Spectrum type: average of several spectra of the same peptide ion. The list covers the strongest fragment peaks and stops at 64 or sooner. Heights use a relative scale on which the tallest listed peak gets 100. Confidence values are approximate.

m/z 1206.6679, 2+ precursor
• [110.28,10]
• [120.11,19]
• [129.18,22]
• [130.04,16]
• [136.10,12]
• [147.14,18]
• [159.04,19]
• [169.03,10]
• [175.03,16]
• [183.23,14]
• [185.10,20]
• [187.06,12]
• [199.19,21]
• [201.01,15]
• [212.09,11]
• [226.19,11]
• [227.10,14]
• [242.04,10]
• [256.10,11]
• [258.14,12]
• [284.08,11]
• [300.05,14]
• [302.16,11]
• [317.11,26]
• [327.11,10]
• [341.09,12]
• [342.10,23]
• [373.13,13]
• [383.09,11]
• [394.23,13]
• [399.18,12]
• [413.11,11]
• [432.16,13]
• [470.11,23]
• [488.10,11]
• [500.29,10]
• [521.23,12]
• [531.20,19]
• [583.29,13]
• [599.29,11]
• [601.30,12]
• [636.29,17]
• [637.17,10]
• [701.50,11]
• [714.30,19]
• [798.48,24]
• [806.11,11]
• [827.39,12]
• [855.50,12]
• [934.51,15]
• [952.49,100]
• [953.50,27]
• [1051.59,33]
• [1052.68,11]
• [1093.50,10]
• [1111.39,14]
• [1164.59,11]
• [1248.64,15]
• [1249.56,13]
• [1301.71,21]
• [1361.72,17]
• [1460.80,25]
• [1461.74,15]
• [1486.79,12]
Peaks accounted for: 147.14 (y1); 159.04 (Imm-W); 199.19 (a2); 227.10 (b2); 317.11 (y3); 342.10 (b3); 432.16 (y4); 500.29 (a4); 531.20 (y5); 599.29 (b5); 701.50 (y7); 714.30 (b6); 798.48 (y8); 827.39 (b7); 855.50 (y9); 934.51 (y10-H2O); 952.49 (y10); 953.50 (y10 isotope); 1051.59 (y11); 1052.68 (y11 isotope); 1093.50 (b10-H2O); 1164.59 (y12); 1248.64 (b11); 1249.56 (b11 isotope); 1301.71 (y13); 1361.72 (b12); 1460.80 (b13); 1461.74 (b13 isotope); 1486.79 (y15)
Peptide call: ILDWADIVNAHIVPGPGIVDGLK
Confidence in the match: 99%
Molecular formula: C112H178N28O31
Calculated mass: 2411.3213 Da
Backbone bonds with an ion: 17 of 22

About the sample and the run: The biological material was derived from Zea mays. Fragmentation was carried out by HCD. Expect fragment mass errors of up to 0.5 m/z.